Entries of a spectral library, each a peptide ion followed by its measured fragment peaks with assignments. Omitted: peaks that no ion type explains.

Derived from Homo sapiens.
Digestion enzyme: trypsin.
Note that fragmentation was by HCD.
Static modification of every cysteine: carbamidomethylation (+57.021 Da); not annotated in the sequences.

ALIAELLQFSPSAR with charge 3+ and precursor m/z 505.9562
(101.07 0.302) = Imm-Q, (120.08 0.792) = Imm-F, (157.10 0.053) = internal SP-28, (157.13 1.000) = a2, (173.09 0.045) = internal AE-28, (175.12 0.253) = y1
(185.09 0.055) = internal SP, (185.13 0.725) = b2, (199.18 0.075) = internal LI-28, (201.09 0.266) = internal AE, (207.11 0.033) = y4-17^2, (215.62 0.166) = y4^2
(227.17 0.059) = internal LI, (242.15 0.077) = internal LQ, (243.13 0.074) = internal EL, (259.14 0.036) = y5^2, (272.12 0.037) = internal SPS, (298.21 0.141) = b3
(314.17 0.454) = internal IAE, (333.18 0.203) = y3, (387.69 0.070) = y7-18^2, (413.21 0.163) = y4-17, (430.24 0.818) = y4, (470.30 0.031) = a5
(498.29 0.284) = b5, (500.24 0.036) = y5-17, (517.27 0.728) = y5, (611.37 0.225) = b6, (646.32 0.058) = y6-18, (664.34 0.897) = y6
(774.38 0.044) = y7-18, (775.37 0.193) = y7-17, (792.39 0.497) = y7, (905.47 0.164) = y8, (1018.56 0.056) = y9
Match confidence: 99%